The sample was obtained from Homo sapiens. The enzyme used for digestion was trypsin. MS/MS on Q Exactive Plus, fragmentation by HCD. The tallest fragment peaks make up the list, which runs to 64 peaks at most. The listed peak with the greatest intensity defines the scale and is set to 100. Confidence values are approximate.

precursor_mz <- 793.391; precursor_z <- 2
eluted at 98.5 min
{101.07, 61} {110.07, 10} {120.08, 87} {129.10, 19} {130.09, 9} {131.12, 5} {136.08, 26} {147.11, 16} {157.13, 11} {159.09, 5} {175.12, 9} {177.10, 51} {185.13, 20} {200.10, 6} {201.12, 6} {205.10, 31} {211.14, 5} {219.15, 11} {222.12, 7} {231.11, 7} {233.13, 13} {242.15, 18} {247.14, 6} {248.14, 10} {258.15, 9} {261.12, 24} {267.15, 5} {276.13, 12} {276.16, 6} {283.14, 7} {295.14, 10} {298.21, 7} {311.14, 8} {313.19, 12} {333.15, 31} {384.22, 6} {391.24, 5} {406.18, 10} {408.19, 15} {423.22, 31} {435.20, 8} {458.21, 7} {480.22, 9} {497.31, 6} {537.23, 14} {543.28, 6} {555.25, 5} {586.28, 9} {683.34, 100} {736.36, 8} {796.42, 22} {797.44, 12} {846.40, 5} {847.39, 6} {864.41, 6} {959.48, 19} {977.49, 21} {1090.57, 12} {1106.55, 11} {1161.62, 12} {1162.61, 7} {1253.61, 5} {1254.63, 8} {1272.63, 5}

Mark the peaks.
- y1 +K, 147.11
- y2 +E, 276.16
- y3 +F, 423.22
- y4 +Y, 586.28
- y5 +P, 683.34
- y6 +L, 796.42
- y7 +Y, 959.48
- y8 +F, 1106.55
- b2 +GF, 205.10
- b3 +Q, 333.15
- b4 +F, 480.22
- y1-H2O, 129.10
- y1-NH3, 130.09
- y2-H2O, 258.15
- a2, 177.10
- internal LP, 211.14
- internal PY-CO, 233.13
- internal PY, 261.12
- internal FF-CO, 267.15
- internal FY-CO, 283.14
- internal FF, 295.14
- internal FY, 311.14
- internal PYF, 408.19
- internal FFY, 458.21
- internal PYFE, 537.23
- imm Q, 101.07
- imm F, 120.08
- imm Y, 136.08

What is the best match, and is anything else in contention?
* GFQFFYLPYFEK	0.99